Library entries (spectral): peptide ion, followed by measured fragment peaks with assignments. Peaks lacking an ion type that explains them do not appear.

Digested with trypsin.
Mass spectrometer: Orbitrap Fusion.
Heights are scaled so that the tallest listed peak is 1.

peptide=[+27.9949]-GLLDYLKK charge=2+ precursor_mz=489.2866
129.102=0.36 [y1-H2O]
130.086=0.28 [y1-NH3]
136.075=0.10 [imm Y]
147.112=0.20 [y1]
171.112=0.16 [a2]
199.107=0.14 [b2]
201.124=0.03 [int LD-CO]
229.118=0.10 [int LD]
242.185=0.11 [int LK]
251.102=0.03 [int DY-CO]
257.196=0.06 [y2-H2O]
275.207=0.27 [y2]
279.097=0.09 [int DY]
284.196=0.09 [a3]
312.191=0.22 [b3]
388.290=0.12 [y3]
390.236=0.37 [y6²⁺]
392.181=0.16 [int LDY]
409.205=0.03 [b4-H2O]
427.218=0.27 [b4]
446.778=0.04 [y7²⁺]
480.280=0.09 [precursor-H2O²⁺]
480.775=0.06 [precursor-NH3²⁺]
505.268=0.04 [int LLDY]
551.355=0.38 [y4]
562.284=0.03 [a5]
590.280=0.10 [b5]
648.371=0.06 [y5-H2O]
666.381=1.00 [y5]
761.447=0.03 [y6-H2O]
779.463=0.39 [y6]
Probability: 0.90